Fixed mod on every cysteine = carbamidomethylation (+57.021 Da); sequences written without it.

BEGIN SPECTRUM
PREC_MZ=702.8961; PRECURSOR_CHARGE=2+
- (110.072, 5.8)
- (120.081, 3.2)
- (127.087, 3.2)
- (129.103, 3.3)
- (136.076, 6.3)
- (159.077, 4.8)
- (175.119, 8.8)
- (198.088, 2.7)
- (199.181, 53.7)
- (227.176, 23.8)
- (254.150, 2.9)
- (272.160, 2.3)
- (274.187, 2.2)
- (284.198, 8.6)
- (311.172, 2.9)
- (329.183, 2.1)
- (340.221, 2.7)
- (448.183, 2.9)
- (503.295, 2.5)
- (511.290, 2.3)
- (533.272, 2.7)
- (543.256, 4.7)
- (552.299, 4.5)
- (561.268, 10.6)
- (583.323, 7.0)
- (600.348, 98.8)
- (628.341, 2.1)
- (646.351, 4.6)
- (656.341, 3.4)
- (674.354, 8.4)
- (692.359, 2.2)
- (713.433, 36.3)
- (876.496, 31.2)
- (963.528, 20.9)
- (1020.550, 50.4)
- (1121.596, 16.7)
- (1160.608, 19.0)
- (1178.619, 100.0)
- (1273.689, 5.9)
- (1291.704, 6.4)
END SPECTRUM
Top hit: ILGTGSYLPTQVR [65%]; or IIGTGSYLPTQVR [35%]
Identified fragments (top candidate):
* 1178.62 = y11
* 600.35 = y5
* 199.18 = a2
* 1020.55 = y9
* 713.43 = y6
* 876.50 = y7
* 227.18 = b2
* 963.53 = y8
* 1160.61 = y11-H2O
* 1121.60 = y10
* 175.12 = y1
* 284.20 = b3
* 674.35 = b7-H2O
* 583.32 = y5-NH3
* 1291.70 = y12
* 136.08 = imm Y
* 1273.69 = y12-H2O
* 159.08 = GT internal
* 646.35 = y12++
* 552.30 = y10-H2O++
* 311.17 = TQV-H2O internal
* 254.15 = LGT-H2O internal
* 503.30 = y4
* 511.29 = b6-H2O
* 272.16 = LGT internal
* 274.19 = y2
* 692.36 = b7
* 329.18 = TQV internal

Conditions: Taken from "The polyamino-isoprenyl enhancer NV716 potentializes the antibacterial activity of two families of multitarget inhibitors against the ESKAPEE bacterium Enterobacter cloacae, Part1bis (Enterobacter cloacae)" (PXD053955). Organism: Enterobacter cloacae. Sample conditions: strain: ATCC 23355; material: cell lysate; extract: streptavidin enrichment of click-labelled proteins. Proteolytic enzyme: trypsin. Mass spectrometer used: Q Exactive Plus. Fragment peaks have been charge-reduced to 1+ wherever their charge could be determined.